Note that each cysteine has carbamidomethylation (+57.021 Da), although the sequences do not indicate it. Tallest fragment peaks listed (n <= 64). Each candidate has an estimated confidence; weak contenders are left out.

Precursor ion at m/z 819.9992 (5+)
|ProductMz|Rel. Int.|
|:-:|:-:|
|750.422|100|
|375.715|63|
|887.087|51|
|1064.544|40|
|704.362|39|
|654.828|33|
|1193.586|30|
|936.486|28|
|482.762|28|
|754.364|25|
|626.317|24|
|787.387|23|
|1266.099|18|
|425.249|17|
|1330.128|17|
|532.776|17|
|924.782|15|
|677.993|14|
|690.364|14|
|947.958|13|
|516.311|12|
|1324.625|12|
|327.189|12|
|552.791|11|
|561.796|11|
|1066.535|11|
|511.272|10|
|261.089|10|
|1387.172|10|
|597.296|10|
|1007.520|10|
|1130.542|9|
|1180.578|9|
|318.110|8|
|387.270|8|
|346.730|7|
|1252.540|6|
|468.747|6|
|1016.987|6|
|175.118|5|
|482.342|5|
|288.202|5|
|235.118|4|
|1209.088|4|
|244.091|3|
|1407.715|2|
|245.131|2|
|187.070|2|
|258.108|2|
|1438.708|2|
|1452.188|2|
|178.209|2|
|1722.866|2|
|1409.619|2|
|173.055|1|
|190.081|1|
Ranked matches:
#1 LRVITHEDGTEGVLSDGDHVEVGDQLMEGAADPHEVLR (99%)
Explained intensity: 85%
Cleavages seen: 25 of 37
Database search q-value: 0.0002
Species: Mycolicibacterium smegmatis
Precursor neutral mass: 4094.960 Da
Stretches of unproven order: L1-I4, T5-E7, L14-D16, G17-D18, V20-E21, V22-D24, A31-D32
Peak labels: 750.422 y6 | 375.715 y6(2+) | 887.087 b25(3+) | 1064.544 y10 | 704.362 b13(2+) | 654.828 b12(2+) | 1193.586 y11 | 936.486 y8 | 482.762 b8(2+) | 626.317 b11(2+) | 1266.099 b24(2+) | 425.249 b7(2+) | 1330.128 b25(2+) | 532.776 y10(2+) | 924.782 b26(3+) | 677.993 b19(3+) | 947.958 b18(2+) | 516.311 y4 | 1324.625 y12 | 327.189 y5(2+) | 552.791 b10-H2O(2+) | 561.796 b10(2+) | 511.272 b9(2+) | 261.089 ME internal | 597.296 y11(2+) | 1007.520 y9 | 1130.542 b21(2+) | 318.110 MEG internal | 387.270 y3 | 468.747 y8(2+) | 175.118 y1 | 482.342 b4 | 288.202 y2 | 235.118 PH internal | 244.091 DQ internal | 1407.715 b13 | 245.131 LM internal | 187.070 EG internal | 258.108 EGA internal | 1452.188 b27(2+) | 1722.866 b16 | 173.055 DG internal

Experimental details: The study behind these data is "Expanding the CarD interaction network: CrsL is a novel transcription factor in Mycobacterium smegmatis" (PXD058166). Sample from Mycolicibacterium smegmatis. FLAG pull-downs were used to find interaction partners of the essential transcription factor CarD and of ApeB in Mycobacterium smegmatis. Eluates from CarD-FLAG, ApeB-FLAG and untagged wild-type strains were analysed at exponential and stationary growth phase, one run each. The proteins were cleaved with trypsin. Note that the data were acquired on Orbitrap Fusion Lumos with HCD fragmentation.